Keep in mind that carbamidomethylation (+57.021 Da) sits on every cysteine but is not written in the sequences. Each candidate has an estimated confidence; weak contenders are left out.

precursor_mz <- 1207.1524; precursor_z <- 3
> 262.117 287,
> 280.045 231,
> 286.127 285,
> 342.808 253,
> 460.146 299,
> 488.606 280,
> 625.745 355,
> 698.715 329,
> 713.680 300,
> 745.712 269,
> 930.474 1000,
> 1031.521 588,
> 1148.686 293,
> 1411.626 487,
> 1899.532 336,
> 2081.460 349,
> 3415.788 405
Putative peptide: NFDAGWCSM[Oxidation]GASSNPCSDTFCGYTPESEIEVK
Chance of being right: 60%
Precursor neutral mass: 3618.435 Da
Fragment assignments: 930.47 -> y8, 1031.52 -> y9, 1411.63 -> y12, 262.12 -> b2

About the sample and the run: Source species: Sparus aurata. Cleaved with trypsin. The instrument used was Q Exactive.